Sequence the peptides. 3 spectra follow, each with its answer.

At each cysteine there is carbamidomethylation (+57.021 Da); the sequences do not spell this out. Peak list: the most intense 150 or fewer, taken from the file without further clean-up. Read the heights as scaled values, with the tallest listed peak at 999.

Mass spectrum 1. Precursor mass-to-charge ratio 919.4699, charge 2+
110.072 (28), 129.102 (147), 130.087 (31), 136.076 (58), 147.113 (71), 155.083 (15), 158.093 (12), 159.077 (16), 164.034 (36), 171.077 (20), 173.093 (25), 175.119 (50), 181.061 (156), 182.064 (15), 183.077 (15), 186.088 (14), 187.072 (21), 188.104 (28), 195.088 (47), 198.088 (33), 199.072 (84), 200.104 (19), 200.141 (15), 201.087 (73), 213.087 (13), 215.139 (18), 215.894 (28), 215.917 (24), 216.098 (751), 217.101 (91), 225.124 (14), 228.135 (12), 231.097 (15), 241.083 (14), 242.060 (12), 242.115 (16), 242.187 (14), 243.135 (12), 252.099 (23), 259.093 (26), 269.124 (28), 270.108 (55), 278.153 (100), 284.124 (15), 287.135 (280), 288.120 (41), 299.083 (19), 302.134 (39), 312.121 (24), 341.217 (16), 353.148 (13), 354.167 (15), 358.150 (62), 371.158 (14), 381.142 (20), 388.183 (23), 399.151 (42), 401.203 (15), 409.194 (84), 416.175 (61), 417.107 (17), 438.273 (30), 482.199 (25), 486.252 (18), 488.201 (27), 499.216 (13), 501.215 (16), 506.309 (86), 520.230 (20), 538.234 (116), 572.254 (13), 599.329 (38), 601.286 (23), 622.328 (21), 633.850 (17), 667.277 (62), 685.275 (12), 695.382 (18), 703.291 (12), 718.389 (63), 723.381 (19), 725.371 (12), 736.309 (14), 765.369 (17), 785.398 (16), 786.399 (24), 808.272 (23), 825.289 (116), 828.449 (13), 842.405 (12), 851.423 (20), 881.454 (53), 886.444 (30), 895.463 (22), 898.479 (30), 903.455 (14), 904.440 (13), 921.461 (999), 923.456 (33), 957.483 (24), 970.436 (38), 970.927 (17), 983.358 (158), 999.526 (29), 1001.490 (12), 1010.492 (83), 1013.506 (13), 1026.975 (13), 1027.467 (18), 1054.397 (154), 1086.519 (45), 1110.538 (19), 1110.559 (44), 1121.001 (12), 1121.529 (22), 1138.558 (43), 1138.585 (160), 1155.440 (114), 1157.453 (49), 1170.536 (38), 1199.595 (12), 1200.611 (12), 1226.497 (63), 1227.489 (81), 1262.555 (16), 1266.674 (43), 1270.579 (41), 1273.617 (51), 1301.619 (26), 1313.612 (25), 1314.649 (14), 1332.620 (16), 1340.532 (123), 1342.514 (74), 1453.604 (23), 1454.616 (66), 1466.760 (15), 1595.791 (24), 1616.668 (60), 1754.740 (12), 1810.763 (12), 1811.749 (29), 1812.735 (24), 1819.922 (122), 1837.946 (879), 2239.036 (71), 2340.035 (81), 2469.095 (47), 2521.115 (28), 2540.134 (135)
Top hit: ELEEAKKEYPDAFIR
Confidence: 90%
Labelled peaks: 136.076 immonium Y; 158.093 y1-NH3; 175.119 y1; 215.139 a2; 225.124 b2-H2O; 243.135 b2; 354.167 b3-H2O; 501.215 b4; 506.309 y4; 572.254 b5; 633.850 y10 2+; 718.389 y6; 725.371 y12-NH3 2+; 828.449 b7; 881.454 y7; 957.483 b8; 1010.492 y8; 1138.585 y9; 1199.595 b10-H2O; 1266.674 y10; 1332.620 b11; 1466.760 y12; 1595.791 y13

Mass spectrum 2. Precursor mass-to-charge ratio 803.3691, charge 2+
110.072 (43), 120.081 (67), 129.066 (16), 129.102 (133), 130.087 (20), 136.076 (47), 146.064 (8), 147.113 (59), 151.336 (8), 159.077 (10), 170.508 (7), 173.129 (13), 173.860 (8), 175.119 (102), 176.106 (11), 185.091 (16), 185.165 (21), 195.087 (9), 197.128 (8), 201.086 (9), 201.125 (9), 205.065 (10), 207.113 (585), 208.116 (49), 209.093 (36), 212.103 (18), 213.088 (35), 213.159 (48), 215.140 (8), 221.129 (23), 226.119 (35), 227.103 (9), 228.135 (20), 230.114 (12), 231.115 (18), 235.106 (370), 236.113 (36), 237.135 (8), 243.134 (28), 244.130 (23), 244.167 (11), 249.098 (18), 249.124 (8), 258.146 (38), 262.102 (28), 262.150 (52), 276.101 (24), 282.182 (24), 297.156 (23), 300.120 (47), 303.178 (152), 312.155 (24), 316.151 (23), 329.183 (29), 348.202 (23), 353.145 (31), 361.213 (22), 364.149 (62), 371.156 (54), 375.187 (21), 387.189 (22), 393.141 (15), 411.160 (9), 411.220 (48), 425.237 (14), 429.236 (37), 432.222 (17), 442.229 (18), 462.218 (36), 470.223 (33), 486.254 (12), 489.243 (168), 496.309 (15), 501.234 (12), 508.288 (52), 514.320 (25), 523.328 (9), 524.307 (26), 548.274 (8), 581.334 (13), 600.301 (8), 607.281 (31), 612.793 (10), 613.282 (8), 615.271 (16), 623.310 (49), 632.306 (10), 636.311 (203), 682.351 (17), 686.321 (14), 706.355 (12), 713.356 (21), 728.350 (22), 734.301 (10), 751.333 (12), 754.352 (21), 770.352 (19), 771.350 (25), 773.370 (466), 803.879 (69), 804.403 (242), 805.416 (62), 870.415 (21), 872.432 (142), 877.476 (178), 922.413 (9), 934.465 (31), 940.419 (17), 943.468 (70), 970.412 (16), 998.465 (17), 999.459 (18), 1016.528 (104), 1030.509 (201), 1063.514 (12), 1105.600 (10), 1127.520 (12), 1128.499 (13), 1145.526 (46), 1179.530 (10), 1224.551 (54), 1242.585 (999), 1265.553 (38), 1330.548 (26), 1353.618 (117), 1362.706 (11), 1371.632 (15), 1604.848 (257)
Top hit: SFEPDSAVHFGEQR
Confidence: 99%
Labelled peaks: 110.072 immonium H; 120.081 immonium F; 159.077 SA internal; 175.119 y1; 185.091 PD-CO internal; 207.113 a2; 208.116 a2 isotope; 209.093 EP-H2O internal; 213.088 PD internal; 227.103 EP internal; 235.106 b2; 236.113 b2 isotope; 237.135 VH internal; 258.146 SAV internal; 300.120 PDS internal; 303.178 y2; 364.149 b3; 371.156 PDSA internal; 432.222 y3; 470.223 PDSAV internal; 489.243 y4; 607.281 PDSAVH internal; 612.793 y11-H2O 2+; 613.282 y11-NH3 2+; 636.311 y5; 686.321 y12 2+; 734.301 b7; 751.333 y13-NH3 2+; 773.370 y6; 872.432 y7; 943.468 y8; 970.412 b9; 1030.509 y9; 1127.520 y10-H2O; 1128.499 y10-NH3; 1145.526 y10; 1224.551 y11-H2O; 1242.585 y11; 1353.618 y12-H2O; 1371.632 y12

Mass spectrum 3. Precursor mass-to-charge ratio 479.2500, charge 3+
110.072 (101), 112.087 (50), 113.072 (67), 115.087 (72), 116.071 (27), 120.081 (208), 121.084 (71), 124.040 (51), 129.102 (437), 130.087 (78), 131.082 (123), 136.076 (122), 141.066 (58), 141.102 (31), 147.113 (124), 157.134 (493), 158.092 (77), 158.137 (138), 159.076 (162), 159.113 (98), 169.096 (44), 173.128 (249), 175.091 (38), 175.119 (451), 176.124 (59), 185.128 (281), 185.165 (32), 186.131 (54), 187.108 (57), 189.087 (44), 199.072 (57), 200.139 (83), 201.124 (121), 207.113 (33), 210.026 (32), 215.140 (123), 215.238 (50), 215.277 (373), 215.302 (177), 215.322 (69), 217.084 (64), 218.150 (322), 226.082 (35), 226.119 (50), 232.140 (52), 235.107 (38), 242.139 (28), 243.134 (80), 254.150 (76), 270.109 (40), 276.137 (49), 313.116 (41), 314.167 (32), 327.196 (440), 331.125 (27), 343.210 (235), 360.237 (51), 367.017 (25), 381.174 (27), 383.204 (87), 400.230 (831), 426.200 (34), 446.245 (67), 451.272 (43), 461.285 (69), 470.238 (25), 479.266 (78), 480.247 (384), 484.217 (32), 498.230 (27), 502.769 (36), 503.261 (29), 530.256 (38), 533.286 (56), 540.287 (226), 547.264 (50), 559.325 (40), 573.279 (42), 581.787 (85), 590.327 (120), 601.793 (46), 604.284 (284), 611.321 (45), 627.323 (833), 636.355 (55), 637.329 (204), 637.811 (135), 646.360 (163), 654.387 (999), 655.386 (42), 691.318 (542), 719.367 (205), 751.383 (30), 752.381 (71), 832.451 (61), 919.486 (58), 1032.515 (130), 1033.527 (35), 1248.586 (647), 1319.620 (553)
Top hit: M[Oxidation]KGLLSVSGM[Oxidation]PQR
Confidence: 99%
Labelled peaks: 112.087 immonium R-NH3; 158.092 y1-NH3; 175.119 y1; 176.124 y1 isotope; 276.137 b2; 383.204 y3-NH3; 400.230 y3; 446.245 b4; 540.287 y5-CH4SO; 547.264 y4; 559.325 b5; 604.284 y5; 627.323 y6-CH4SO; 646.360 b6; 691.318 y6; 832.451 b8

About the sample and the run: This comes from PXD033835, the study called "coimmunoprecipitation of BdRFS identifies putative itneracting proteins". Derived from Brachypodium distachyon. Digestion of the proteins employed trypsin. Mass spectrometer used: Q Exactive HF. Peaks come from MaxQuant's processed lists, in which most multiply charged fragments are given as 1+.